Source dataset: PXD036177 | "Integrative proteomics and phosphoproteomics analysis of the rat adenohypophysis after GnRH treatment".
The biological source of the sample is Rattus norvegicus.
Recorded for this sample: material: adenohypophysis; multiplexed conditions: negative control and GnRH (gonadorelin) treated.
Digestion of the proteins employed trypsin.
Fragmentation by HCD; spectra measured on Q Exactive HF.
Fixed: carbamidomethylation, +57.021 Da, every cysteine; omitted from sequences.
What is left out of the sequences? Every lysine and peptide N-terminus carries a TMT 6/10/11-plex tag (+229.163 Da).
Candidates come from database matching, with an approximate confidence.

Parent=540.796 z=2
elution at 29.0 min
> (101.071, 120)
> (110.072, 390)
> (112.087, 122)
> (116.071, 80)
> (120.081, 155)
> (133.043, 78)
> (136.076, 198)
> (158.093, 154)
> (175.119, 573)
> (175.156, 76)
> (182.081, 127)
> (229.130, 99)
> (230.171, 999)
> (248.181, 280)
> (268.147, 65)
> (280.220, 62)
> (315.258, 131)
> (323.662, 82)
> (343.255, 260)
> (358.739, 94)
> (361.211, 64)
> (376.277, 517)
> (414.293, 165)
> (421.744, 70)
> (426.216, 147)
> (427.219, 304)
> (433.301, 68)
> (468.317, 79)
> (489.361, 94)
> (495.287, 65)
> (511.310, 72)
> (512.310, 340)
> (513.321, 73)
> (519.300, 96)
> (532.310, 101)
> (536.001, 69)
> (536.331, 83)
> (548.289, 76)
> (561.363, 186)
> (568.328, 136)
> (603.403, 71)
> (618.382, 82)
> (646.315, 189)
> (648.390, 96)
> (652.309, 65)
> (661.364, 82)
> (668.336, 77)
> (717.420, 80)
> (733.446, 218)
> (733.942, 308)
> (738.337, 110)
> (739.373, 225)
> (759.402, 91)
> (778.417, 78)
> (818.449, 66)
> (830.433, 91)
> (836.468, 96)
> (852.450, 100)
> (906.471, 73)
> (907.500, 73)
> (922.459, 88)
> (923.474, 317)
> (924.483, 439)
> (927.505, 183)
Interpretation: LAFGCQR
Confidence: 99%
Chemical formula: C44[13C]4H78N13[15N]O12S
Matched intensity: 32%
Cleavages seen: 6 of 6
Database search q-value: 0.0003
Observed mass: 1079.577 Da
Order taken from the database: none
Fragment ions: 101.071 = imm(Q) | 112.087 = imm(R-NH3) | 120.081 = imm(F) | 133.043 = imm(C(cam)) | 158.093 = y1-NH3 | 175.119 = y1 | 230.171 = intact tag | 315.258 = a1 | 343.255 = b1 | 414.293 = b2 | 561.363 = b3 | 618.382 = b4 | 738.337 = y6 | 778.417 = b5 | 906.471 = b6
Probably mixed in: LAFSSTAR (2+), giving 648.390 = b4 | 668.336 = y6 | 739.373 = y7 | 836.468 = b6